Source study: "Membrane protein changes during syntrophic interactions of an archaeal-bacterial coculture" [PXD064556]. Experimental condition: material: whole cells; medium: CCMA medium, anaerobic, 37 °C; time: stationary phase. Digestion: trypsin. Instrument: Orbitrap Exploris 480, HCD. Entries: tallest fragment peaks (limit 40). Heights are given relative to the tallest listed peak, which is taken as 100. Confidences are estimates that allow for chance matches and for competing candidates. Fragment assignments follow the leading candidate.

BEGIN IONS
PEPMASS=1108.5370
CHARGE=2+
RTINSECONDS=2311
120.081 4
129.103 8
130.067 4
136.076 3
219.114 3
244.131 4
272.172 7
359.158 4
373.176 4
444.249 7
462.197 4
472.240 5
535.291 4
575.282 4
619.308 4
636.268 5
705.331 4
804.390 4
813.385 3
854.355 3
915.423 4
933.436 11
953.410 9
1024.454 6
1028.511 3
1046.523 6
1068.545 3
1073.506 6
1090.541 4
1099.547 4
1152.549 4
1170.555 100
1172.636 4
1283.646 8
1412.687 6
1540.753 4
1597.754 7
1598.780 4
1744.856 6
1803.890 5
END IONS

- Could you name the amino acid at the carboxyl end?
  Lysine [K].

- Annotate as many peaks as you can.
  m/z 535.291: y5
m/z 813.385: y7
m/z 1073.506: y9
m/z 1170.555: y10
m/z 1283.646: y11
m/z 1412.687: y12
m/z 1540.753: y14
m/z 1597.754: y15
m/z 1744.856: y16
m/z 373.176: b4
m/z 472.240: b5
m/z 619.308: b6
m/z 804.390: b9
m/z 933.436: b10
m/z 1046.523: b11
m/z 129.103: y1-H2O
m/z 1152.549: y10-H2O
m/z 915.423: b10-H2O
m/z 1028.511: b11-H2O
m/z 444.249: a5
m/z 1099.547: precursor-H2O++
m/z 244.131: internal SGV
m/z 359.158: internal DSGV
m/z 636.268: internal PPYYD
m/z 120.081: immonium F
m/z 136.076: immonium Y

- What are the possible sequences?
  LDSGVFGGAEIPPYYDSMVAK
Chance of being right: 99%
Runners-up: none close

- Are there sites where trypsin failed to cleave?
  No, none.

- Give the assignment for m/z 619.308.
  Peak m/z 619.308 -> b6: the first 6 residues (LDSGVF), charge 1+.

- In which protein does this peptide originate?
  Pyruvate carboxylase subunit A (pycA, Q6M0D0, Methanococcus maripaludis), residues 367 to 387.